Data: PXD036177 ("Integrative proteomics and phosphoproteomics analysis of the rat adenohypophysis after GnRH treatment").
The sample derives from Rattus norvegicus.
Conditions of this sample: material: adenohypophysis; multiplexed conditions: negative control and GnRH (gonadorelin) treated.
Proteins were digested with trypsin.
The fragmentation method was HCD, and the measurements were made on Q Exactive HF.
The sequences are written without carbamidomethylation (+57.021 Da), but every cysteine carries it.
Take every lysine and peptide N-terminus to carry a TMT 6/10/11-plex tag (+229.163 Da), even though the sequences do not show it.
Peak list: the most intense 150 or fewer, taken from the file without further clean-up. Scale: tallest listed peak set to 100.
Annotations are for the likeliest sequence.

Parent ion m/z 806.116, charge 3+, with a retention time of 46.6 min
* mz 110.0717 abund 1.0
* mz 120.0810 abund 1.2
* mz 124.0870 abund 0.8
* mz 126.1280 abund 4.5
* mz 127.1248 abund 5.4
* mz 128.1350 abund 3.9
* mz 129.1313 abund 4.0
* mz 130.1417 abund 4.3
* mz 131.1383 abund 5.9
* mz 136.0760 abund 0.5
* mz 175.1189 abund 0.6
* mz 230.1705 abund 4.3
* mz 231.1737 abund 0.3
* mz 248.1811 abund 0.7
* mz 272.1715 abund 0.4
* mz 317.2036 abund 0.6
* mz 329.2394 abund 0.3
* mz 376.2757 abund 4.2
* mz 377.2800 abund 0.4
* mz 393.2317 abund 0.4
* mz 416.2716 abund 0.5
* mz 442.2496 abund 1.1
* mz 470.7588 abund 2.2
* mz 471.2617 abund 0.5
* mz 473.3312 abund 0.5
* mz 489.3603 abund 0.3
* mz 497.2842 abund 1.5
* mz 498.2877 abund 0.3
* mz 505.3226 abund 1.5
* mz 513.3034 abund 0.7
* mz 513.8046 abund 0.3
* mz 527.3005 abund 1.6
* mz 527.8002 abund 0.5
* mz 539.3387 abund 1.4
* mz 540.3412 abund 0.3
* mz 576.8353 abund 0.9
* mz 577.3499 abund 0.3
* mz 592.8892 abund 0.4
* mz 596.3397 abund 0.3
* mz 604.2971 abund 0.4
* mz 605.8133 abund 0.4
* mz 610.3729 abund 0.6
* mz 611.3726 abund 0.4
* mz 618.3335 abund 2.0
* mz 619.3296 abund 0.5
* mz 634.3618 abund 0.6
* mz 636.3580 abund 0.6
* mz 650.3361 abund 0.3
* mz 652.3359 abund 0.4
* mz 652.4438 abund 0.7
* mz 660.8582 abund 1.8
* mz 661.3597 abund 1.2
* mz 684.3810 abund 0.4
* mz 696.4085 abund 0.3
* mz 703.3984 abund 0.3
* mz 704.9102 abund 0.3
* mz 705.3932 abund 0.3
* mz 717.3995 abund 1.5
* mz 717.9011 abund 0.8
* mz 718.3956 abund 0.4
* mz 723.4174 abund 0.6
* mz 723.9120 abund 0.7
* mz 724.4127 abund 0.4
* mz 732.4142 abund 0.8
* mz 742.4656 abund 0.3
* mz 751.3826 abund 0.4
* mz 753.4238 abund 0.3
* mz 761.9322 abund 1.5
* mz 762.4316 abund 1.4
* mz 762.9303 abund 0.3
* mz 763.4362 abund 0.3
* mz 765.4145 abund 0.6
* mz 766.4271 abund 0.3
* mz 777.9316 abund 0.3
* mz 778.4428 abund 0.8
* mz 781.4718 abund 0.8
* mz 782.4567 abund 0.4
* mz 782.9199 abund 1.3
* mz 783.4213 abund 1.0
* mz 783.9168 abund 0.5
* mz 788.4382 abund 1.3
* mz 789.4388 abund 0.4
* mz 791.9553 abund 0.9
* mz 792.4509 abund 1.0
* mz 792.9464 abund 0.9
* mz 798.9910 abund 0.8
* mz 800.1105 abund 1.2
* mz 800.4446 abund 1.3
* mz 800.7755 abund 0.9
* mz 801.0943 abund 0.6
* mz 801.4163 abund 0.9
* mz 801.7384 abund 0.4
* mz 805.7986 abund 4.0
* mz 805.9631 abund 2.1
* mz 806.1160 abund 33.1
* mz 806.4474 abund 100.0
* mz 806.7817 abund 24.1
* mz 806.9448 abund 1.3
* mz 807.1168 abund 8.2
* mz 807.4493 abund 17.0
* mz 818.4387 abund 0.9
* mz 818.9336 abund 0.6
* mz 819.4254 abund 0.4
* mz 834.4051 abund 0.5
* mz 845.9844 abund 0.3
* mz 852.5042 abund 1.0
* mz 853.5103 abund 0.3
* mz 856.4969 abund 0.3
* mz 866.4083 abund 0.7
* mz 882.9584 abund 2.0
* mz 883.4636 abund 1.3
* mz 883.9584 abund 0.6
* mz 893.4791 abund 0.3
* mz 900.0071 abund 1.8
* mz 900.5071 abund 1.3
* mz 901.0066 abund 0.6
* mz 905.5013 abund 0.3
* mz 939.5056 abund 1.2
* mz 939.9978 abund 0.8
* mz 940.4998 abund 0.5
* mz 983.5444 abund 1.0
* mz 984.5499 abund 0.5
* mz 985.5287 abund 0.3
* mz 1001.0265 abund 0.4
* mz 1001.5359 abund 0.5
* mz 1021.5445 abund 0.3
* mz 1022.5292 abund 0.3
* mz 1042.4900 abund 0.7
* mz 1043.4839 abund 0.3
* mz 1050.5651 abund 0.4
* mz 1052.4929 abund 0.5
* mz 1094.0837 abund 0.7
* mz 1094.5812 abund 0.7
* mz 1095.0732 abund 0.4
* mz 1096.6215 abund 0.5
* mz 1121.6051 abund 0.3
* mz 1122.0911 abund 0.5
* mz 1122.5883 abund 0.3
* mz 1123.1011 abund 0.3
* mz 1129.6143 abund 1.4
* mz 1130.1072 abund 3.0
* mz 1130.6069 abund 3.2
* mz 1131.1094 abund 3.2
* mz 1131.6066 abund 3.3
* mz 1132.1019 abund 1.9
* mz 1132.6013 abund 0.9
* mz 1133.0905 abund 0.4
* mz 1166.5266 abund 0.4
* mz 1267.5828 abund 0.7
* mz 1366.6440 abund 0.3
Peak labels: [(376.2757, "y1"), (539.3387, "y2"), (781.4718, "y4"), (852.5042, "y5"), (983.5444, "y6"), (1096.6215, "y7"), (856.4969, "y10++"), (900.0071, "y11++"), (1001.0265, "y13++"), (1050.5651, "y14++"), (317.2036, "b1"), (416.2716, "b2"), (618.3335, "b4"), (834.4051, "b6"), (596.3397, "b7++"), (660.8582, "b8++"), (717.3995, "b9++"), (782.9199, "b10++"), (818.4387, "b11++"), (882.9584, "b12++"), (939.5056, "b13++"), (652.3359, "b8-NH3++"), (800.1105, "precursor-H2O+++"), (806.1160, "precursor+++"), (136.0760, "imm. Y"), (230.1705, "whole tag"), (126.1280, "tag reporter"), (127.1248, "tag reporter"), (128.1350, "tag reporter"), (129.1313, "tag reporter"), (130.1417, "tag reporter"), (131.1383, "tag reporter"), (231.1737, "whole tag isotope"), (377.2800, "y1 isotope"), (540.3412, "y2 isotope"), (661.3597, "b8++ isotope"), (717.9011, "b9++ isotope"), (783.4213, "b10++ isotope"), (783.9168, "b10++ 2nd isotope"), (800.4446, "precursor-H2O+++ isotope"), (800.7755, "precursor-H2O+++ 2nd isotope"), (818.9336, "b11++ isotope"), (853.5103, "y5 isotope"), (883.4636, "b12++ isotope"), (883.9584, "b12++ 2nd isotope"), (900.5071, "y11++ isotope"), (901.0066, "y11++ 2nd isotope"), (984.5499, "y6 isotope"), (1001.5359, "y13++ isotope")]
Matches: {"SVSDSEKEIMAEIYK": "99%"}
Modifications: only the fixed ones
Formula: C98[13C]12H181N20[15N]3O34S
Share of listed intensity explained: 32%
From protein: Cathepsin B (Ctsb, P00787)
Residues: 231-245
Order not fixed by the main ion series: S3-D4